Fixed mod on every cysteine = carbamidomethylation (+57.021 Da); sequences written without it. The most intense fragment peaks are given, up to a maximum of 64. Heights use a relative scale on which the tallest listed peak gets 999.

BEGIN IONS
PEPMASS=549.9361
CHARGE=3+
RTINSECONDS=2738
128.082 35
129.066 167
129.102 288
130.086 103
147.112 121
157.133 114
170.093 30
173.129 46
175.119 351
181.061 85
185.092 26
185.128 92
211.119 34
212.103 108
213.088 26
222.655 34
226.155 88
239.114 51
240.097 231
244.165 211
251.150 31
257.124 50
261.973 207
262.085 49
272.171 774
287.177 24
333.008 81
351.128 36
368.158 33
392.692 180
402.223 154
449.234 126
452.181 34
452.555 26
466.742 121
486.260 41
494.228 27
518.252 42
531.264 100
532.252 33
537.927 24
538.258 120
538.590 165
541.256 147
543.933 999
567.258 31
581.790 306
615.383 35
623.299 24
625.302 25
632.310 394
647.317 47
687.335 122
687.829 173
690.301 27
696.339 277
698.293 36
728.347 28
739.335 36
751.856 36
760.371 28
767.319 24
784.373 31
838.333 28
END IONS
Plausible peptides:
- QQQTTEETEEIRR [99%]
Modified residues: none
Molecular formula: C65H110N22O28
Calculated monoisotopic mass: 1646.7860 Da
Precursor error: +0.3 ppm
Bonds covered: 10 of 12
Protein: 40S ribosomal protein S8 (TRIADDRAFT_32098, B3SA16)
Protein positions: 131-143
Precursor neutral mass: 1646.786 Da
Assigned peaks: y(1)+ at 175.119 | y(3)++ at 222.655 | y(4)++ at 287.177 | y(6)++ at 402.223 | y(7)++ at 466.742 | y(8)++ at 531.264 | y(9)++ at 581.790 | y(10)++ at 632.310 | y(11)++ at 696.339 | y(12)++ at 760.371 | b(2)+ at 257.124 | y(10)-H2O++ at 623.299 | y(11)-H2O++ at 687.335 | y(11)-NH3++ at 687.829 | y(12)-NH3++ at 751.856 | b(2)-H2O+ at 239.114 | b(2)-NH3+ at 240.097 | b(3)-NH3+ at 368.158 | prec-H2O+++ at 543.933

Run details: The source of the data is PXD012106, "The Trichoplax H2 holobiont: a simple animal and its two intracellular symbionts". Material from Trichoplax sp. H2 was analysed. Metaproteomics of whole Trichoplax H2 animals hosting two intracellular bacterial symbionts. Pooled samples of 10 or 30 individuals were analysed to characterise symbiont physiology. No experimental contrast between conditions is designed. Recorded for this sample: material: whole animals. Digestion protease: trypsin. Fragmentation: HCD; instrument: Q Exactive.